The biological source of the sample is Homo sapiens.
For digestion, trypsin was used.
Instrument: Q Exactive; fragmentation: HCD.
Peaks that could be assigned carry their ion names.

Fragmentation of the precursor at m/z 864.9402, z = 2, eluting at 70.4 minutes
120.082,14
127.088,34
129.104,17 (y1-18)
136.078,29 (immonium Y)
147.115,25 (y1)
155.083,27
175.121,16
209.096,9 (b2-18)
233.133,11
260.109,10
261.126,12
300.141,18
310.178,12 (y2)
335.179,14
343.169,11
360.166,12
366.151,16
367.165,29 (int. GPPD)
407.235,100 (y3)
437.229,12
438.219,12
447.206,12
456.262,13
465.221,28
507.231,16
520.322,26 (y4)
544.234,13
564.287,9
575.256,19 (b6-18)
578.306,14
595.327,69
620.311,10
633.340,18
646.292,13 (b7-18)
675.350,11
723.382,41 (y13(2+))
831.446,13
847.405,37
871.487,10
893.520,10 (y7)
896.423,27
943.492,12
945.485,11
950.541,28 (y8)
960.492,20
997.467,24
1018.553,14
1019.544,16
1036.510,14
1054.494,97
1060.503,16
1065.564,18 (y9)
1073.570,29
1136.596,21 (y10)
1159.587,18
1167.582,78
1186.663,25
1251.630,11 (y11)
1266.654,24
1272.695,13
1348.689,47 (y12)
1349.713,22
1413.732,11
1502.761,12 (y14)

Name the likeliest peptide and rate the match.
EPGPPDADGPLYLPYK - confident, 99%

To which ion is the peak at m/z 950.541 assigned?
The peak at m/z 950.541 comes from y8, that is, the last 8 residues (GPLYLPYK), charge 1+.

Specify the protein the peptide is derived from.
Ribosome-binding protein 1 (RRBP1, Q9P2E9), residues 636 to 651.

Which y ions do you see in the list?
y1, y2, y3, y4, y7, y8, y9, y10, y11, y12, y13 and y14.

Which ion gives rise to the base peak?
What appears at m/z 407.235 is y3, namely the last 3 residues (PYK), charge 1+.